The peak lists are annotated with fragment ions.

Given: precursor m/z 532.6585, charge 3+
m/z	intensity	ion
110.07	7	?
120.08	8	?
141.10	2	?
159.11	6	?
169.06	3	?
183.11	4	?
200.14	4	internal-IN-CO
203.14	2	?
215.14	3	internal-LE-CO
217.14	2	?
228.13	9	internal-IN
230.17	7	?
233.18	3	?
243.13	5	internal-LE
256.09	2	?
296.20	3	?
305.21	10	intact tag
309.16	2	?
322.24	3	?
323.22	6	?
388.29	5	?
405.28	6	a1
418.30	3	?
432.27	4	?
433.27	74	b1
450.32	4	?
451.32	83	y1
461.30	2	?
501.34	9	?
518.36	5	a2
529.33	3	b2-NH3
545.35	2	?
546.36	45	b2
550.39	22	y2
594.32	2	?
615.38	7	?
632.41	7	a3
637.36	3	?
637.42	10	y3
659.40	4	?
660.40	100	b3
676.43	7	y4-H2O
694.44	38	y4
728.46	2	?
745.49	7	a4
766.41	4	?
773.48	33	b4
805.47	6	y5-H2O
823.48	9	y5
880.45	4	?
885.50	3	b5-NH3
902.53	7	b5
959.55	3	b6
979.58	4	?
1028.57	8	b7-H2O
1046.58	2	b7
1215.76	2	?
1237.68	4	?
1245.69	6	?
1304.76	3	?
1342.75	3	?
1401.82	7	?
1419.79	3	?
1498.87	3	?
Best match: (tmtpro)-QINLEGSVK(tmtpro) - very strong
Error: -0.2 ppm
Explained intensity: 77%
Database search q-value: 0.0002
Protein match: Caveolae-associated protein 2 (Cavin2, Q66H98)
Residues: 83-91
Observed mass: 1594.954 Da

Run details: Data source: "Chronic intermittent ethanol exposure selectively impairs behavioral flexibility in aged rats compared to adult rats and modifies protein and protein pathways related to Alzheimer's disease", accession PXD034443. The biological material was derived from Rattus norvegicus. Conditions of this sample: material: hippocampus; time: young adult (8 weeks old at start); tmt mix: ethanol gavage and water gavage rats; fraction: 6. The proteins had been digested by trypsin. Measurements were performed with Q Exactive HF as the instrument.